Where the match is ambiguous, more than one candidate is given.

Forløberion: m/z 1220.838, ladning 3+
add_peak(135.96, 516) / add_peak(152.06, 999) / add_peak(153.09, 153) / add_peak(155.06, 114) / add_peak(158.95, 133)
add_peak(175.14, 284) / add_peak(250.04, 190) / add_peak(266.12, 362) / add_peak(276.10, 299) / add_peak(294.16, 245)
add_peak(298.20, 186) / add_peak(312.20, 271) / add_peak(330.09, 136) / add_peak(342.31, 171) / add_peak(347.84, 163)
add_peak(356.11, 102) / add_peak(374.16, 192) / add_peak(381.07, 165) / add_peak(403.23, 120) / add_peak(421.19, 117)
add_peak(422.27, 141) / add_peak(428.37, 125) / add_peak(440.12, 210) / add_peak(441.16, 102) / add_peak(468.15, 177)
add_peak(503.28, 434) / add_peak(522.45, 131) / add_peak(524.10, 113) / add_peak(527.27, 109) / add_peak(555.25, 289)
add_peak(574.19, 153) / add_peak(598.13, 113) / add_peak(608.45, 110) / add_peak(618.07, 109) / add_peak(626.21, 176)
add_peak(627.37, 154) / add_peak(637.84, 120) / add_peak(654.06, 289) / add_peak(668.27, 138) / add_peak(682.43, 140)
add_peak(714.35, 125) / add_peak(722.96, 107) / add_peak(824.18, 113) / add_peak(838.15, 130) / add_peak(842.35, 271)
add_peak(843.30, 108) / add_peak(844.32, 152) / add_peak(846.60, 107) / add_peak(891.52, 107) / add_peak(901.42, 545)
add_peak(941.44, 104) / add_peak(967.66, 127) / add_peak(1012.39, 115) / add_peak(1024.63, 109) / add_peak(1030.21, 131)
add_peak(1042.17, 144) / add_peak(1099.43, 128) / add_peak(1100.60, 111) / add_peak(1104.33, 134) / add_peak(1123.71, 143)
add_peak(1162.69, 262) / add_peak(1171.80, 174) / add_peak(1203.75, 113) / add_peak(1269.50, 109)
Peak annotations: none
Match: not identified

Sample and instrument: Taxon: Mus musculus. What were the spectra measured on? Orbitrap Fusion Lumos. MS2 resolution: low (0.5 m/z tolerance).